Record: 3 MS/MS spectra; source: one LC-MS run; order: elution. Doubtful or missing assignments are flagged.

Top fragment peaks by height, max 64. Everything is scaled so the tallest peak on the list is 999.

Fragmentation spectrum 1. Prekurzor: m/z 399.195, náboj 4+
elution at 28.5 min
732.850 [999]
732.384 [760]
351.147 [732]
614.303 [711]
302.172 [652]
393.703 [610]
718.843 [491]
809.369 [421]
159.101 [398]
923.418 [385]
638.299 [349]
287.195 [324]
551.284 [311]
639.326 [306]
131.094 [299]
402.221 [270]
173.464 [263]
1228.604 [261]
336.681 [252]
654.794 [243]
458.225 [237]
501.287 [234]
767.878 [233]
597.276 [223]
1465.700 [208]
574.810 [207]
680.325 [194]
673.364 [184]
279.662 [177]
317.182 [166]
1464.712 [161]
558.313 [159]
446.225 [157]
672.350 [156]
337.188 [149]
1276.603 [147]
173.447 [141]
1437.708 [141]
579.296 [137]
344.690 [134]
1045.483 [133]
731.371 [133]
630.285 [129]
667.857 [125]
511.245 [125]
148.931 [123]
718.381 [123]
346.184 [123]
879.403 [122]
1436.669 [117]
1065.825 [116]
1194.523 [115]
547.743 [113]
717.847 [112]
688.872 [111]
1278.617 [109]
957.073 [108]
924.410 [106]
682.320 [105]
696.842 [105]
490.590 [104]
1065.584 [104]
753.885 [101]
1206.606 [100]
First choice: unidentified
Measured neutral mass: 1592.751 Da

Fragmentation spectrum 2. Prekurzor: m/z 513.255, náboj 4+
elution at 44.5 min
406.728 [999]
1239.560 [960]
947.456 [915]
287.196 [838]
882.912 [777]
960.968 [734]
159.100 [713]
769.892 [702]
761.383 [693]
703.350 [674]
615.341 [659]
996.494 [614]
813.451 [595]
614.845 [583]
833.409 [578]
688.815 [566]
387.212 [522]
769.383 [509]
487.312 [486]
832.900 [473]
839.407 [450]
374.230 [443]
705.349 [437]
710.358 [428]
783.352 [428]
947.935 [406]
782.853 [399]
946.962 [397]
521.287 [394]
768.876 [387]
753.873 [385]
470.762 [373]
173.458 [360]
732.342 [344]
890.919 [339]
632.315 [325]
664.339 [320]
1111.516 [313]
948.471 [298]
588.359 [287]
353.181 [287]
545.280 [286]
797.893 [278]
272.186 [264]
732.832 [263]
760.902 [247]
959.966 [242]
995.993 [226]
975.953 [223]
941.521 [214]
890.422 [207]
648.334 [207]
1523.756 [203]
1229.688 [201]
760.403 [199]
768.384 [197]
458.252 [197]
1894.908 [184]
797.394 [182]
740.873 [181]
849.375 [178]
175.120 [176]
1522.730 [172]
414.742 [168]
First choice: not identified
Measured neutral mass: 2048.991 Da

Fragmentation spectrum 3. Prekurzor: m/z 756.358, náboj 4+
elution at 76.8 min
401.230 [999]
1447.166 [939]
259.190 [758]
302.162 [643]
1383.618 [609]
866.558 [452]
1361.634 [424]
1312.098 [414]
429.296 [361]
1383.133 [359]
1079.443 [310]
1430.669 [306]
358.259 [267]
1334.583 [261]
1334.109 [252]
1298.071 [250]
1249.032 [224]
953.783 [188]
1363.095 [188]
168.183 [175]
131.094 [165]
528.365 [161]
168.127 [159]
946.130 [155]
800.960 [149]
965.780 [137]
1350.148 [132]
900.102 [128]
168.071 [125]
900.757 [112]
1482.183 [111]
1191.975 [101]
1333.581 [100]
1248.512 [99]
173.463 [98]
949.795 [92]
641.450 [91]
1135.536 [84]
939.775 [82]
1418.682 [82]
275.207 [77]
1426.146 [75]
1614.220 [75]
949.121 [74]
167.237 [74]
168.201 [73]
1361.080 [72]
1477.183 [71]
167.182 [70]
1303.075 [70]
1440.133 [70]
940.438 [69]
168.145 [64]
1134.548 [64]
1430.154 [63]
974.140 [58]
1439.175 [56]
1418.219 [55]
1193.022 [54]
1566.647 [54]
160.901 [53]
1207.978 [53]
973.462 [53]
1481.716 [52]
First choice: none found
Measured neutral mass: 3021.403 Da

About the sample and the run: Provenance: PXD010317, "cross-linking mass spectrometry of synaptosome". Sampled organism(s): Mus musculus. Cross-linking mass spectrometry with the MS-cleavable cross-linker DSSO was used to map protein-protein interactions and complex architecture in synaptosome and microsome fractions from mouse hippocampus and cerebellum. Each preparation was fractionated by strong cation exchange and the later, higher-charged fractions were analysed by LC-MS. Experimental condition: run type: fraction series; strain: C57BL/6; material: cerebellum; extract: synaptosome fraction; treatment: DSSO cross-linking; fraction: SCX fraction 18. Digestion enzyme: trypsin. Mass spectrometer LTQ Orbitrap Elite, fragmentation ETD.